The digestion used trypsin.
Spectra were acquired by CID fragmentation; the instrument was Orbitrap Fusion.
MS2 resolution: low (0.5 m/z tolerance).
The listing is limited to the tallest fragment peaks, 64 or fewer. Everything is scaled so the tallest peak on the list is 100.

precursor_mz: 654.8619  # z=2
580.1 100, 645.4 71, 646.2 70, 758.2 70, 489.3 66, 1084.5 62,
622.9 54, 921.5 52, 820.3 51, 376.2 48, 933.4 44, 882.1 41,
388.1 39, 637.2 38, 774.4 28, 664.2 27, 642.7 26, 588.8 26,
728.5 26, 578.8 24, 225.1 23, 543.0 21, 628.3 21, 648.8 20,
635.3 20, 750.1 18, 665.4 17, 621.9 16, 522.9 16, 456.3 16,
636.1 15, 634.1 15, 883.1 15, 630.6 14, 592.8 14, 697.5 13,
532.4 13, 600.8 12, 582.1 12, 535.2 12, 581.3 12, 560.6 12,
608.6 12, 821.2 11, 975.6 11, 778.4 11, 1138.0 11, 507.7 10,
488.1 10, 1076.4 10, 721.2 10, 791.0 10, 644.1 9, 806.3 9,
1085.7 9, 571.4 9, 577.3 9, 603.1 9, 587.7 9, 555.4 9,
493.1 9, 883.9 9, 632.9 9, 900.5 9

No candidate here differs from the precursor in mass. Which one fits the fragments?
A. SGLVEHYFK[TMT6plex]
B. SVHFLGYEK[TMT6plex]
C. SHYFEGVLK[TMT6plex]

Answer: C (SHYFEGVLK[TMT6plex]). Matched b and y ions by option: 4 for A, 3 for B and 15 for C.

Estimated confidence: 0.99
Ion assignments:
225.1 b2
376.2 y1
388.1 b3
489.3 y2
535.2 b4
543.0 y7++
571.4 y3-NH3
645.4 y4
664.2 b5
721.2 b6
774.4 y5
820.3 b7
821.2 b7 isotope
921.5 y6
933.4 b8
1084.5 y7
1085.7 y7 isotope